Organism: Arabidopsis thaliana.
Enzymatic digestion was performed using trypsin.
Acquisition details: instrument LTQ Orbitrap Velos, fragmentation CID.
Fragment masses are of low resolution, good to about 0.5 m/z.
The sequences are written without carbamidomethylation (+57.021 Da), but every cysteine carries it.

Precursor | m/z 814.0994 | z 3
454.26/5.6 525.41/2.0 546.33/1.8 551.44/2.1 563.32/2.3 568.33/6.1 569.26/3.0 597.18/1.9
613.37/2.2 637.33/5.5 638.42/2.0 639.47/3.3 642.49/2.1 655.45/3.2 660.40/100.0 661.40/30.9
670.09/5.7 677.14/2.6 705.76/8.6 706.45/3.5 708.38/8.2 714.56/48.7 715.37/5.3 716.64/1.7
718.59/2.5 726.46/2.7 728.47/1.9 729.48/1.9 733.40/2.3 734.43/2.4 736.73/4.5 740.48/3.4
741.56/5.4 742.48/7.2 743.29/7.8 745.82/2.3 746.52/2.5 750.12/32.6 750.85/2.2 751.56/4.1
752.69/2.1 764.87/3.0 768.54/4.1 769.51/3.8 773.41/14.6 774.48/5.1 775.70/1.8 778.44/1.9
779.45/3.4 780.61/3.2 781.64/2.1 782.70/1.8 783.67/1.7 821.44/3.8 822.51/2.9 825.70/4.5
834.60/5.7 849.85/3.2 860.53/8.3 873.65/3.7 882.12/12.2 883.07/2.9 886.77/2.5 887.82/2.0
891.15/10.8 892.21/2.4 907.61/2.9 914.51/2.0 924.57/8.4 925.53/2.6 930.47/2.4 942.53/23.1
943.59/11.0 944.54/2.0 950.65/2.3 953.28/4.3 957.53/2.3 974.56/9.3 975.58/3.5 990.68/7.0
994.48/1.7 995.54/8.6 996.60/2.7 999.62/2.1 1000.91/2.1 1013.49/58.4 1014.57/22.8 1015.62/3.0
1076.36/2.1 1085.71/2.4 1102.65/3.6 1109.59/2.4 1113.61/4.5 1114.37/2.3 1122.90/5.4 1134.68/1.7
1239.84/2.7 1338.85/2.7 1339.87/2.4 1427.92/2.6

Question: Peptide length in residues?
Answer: A total of 23 residues.

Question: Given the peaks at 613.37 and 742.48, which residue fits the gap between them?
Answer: Delta = 129.11; match: glutamate (E) (residue mass 129.04).

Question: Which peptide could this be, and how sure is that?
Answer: PVPFTAESLAPEVQNSIPSSLTR
Estimated probability: 99%

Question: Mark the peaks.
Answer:
563.32,y5
613.37,b6
660.40,y6
661.40,y6 iso1
705.76,y13-H2O²⁺ or y13-NH3²⁺
714.56,y13²⁺
742.48,b7
750.12,y14²⁺
773.41,y7
774.48,y7 iso1
860.53,y8
882.12,b17-H2O²⁺
891.15,b17²⁺
924.57,b9-H2O
925.53,b9-H2O iso1
942.53,b9
943.59,b9 iso1
957.53,y9-NH3
974.56,y9
975.58,y9 iso1
995.54,b10-H2O
996.60,b10-H2O iso1
1013.49,b10
1014.57,b10 iso1
1102.65,y10
1338.85,b13
1339.87,b13 iso1